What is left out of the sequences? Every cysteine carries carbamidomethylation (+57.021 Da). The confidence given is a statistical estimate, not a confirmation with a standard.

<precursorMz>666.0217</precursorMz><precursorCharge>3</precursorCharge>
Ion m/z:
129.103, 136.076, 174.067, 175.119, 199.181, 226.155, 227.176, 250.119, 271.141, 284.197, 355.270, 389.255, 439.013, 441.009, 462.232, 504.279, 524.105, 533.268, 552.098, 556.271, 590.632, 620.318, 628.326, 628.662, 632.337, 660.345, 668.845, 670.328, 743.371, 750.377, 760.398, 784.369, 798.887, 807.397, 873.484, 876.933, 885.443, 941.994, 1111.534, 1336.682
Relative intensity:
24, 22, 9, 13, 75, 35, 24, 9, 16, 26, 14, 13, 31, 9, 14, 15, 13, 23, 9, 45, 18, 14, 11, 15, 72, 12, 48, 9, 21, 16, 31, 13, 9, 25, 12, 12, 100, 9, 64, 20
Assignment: LIGVNYPKPMVNHAEASR
ID confidence: 99%
Competing matches: none
PTMs: none | Matched intensity: 71% | Residues whose order the peaks leave open: P9-V11, E15-S17
Peak assignments:
immonium Y	136.076
y1	175.119
a2	199.181
int(PK)	226.155
b2	227.176
int(GVN)	271.141
b3	284.197
y4	462.232
y5	533.268
y10^2	556.271
y16^3	590.632
y11^2	620.318
y17^3	628.326
y17^3 iso1	628.662
parent-NH3^3	660.345
y12^2	668.845
y6	670.328
y13^2	750.377
y7	784.369
y14-NH3^2	798.887
y14^2	807.397
y16-NH3^2	876.933
y16^2	885.443
y17^2	941.994
y10	1111.534
y12	1336.682

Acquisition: The sample was obtained from Homo sapiens. Ions fragmented via HCD.